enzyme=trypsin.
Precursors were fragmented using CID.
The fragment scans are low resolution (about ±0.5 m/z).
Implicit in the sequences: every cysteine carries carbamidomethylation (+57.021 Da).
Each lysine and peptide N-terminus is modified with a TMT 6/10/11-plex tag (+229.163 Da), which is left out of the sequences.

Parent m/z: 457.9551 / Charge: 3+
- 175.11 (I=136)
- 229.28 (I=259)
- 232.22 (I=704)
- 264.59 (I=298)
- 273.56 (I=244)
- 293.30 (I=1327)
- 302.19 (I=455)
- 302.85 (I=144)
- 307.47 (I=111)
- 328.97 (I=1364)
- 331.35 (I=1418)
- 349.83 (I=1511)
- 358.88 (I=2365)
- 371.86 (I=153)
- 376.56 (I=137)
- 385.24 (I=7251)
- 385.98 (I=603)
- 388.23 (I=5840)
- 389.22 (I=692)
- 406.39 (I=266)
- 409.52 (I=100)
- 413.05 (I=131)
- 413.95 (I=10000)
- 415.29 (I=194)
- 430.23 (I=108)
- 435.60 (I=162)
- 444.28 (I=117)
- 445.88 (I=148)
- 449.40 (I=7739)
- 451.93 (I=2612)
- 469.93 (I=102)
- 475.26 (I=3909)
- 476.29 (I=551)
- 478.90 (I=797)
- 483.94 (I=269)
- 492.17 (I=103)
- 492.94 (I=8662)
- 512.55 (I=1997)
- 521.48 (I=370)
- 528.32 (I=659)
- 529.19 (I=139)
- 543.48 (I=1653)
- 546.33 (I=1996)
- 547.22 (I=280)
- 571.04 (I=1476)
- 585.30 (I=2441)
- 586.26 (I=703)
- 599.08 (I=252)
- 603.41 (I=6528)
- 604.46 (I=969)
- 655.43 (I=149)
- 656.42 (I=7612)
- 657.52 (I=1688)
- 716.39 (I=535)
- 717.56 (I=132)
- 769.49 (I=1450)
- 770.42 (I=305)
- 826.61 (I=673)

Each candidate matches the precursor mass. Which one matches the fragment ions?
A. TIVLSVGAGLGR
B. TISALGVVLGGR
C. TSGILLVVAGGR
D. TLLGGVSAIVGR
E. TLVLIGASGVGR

Which one? E, TLVLIGASGVGR. Number of matched b and y ions: 10 for A, 9 for B, 6 for C, 6 for D and 18 for E.

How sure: 99%
Identified fragments:
232.22: y2
273.56: y6^2
293.30: y7-H2O^2
302.19: y7^2
328.97: b4^2
331.35: y3 or b1
349.83: y8-H2O^2
358.88: y8^2
388.23: y4
389.22: y4 13C
406.39: y9-H2O^2
413.95: b6^2
449.40: b7^2
475.26: y5
476.29: y5 13C
483.94: b8-H2O^2
492.94: b8^2
512.55: b9-H2O^2 or y11-H2O^2
528.32: y6-H2O
529.19: y6-H2O 13C
543.48: b3
546.33: y6
547.22: y6 13C
571.04: b10^2
585.30: y7-H2O
586.26: y7-H2O 13C
603.41: y7
604.46: y7 13C
656.42: b4
657.52: b4 13C
716.39: y8
717.56: y8 13C
769.49: b5
770.42: b5 13C
826.61: b6